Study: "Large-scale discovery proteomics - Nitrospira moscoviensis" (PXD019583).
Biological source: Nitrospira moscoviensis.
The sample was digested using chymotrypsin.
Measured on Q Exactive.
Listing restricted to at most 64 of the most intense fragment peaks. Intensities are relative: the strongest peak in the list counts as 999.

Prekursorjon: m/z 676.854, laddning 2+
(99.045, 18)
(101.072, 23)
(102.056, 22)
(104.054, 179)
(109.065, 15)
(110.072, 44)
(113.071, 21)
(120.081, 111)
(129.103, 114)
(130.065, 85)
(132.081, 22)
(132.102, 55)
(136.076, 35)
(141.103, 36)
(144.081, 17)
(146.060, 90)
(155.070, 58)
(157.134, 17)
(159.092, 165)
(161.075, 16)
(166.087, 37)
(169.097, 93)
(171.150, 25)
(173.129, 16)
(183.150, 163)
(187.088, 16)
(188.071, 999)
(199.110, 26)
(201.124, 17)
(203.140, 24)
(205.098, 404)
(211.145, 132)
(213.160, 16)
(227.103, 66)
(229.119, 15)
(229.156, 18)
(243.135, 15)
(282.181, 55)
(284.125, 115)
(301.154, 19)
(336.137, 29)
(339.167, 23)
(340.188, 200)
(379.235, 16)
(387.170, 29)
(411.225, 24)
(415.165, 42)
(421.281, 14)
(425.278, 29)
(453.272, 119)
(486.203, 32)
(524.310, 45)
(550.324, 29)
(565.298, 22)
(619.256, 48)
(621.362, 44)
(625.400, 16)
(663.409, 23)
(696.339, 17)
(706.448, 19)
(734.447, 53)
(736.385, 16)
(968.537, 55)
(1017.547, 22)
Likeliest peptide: APIPIELPEGMW
Match confidence: near certain
Elemental formula: C64H97N13O17S
Matched intensity: 39%
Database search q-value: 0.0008
Organism: Nitrospira moscoviensis
Termini: one end was not made by the enzyme
Stretches of unproven order: A1-P2, I5-E6, P8-G10
Peak labels: 205.10: y1; 336.14: y2; 619.26: y5; 169.10: b2; 282.18: b3; 379.24: b4; 621.36: b6; 734.45: b7; 187.09: y1-H2O; 141.10: a2; 706.45: a7; 284.13: int. PEG; 340.19: int. PIE; 415.17: int. PEGM; 421.28: int. PIPI; 453.27: int. IPIE; 550.32: int. PIPIE; 663.41: int. PIPIEL; 102.06: E immonium; 104.05: M immonium; 159.09: W immonium